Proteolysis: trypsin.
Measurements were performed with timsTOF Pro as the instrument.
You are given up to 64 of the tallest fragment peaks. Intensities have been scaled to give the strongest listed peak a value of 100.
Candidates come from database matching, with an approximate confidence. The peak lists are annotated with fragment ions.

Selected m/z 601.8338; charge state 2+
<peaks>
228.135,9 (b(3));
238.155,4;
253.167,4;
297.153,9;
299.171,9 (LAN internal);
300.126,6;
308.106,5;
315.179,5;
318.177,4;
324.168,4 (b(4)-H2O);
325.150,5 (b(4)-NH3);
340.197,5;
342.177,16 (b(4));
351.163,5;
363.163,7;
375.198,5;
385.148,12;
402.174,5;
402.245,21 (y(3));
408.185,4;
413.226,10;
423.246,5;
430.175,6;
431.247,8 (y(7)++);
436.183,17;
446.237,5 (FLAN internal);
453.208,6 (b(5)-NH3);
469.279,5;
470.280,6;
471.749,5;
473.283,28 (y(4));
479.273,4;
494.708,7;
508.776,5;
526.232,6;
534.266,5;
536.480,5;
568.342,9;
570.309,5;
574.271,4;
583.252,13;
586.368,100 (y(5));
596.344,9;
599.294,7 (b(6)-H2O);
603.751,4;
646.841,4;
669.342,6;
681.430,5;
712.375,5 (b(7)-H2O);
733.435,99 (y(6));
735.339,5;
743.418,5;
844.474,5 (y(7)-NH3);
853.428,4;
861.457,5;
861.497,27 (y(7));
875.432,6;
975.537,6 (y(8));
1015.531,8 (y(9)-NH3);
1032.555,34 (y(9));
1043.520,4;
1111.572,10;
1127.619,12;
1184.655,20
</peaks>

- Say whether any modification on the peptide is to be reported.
  None.

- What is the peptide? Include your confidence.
  GLGNQFLANIR
P(correct): 0.99

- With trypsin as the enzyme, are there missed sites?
  Zero.